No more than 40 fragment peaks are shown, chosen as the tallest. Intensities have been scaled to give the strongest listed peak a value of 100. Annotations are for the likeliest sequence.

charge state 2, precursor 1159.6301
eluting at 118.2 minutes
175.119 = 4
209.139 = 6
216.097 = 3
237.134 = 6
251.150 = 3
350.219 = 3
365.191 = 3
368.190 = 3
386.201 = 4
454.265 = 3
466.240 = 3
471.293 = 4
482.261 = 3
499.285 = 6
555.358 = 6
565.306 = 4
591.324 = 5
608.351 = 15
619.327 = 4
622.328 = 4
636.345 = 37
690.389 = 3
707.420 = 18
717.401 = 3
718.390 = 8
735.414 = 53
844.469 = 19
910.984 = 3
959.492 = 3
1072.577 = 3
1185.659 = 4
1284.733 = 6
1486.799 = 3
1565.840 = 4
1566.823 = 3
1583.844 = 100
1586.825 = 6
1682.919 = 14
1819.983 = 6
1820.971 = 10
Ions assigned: y1 at 175.12, y5 at 555.36, y8 at 844.47, y9 at 959.49, y10 at 1072.58, y11 at 1185.66, y12 at 1284.73, y14 at 1486.80, y15 at 1583.84, y16 at 1682.92, y17 at 1819.98, b4 at 386.20, b5 at 499.29, b6 at 636.35, b7 at 735.41, y15-H2O at 1565.84, y15-NH3 at 1566.82, b4-H2O at 368.19, b5-NH3 at 482.26, b6-NH3 at 619.33, b7-H2O at 717.40, b7-NH3 at 718.39, a5 at 471.29, a6 at 608.35, a7 at 707.42, HV-CO internal at 209.14, TN internal at 216.10, HV internal at 237.13, LH internal at 251.15, LHV internal at 350.22, NLH internal at 365.19, TNLH internal at 466.24
Best hit: GITNLHVPSDVIIDASMPAVIR [0.99]
Mods: none
Calculated monoisotopic mass: 2317.2464 Da
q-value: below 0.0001
Species: Ruegeria pomeroyi
Stretches of unproven order: G1-N4, S9-D10, A15-M17, P18-I21

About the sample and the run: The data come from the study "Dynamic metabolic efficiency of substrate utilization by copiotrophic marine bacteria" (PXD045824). The study covers Alteromonas macleodii and Ruegeria pomeroyi DSS-3. Sample details: strain: DSS-3; material: cells; medium: acetate. The peptides come from proteins digested with trypsin. The instrument used was Orbitrap Fusion.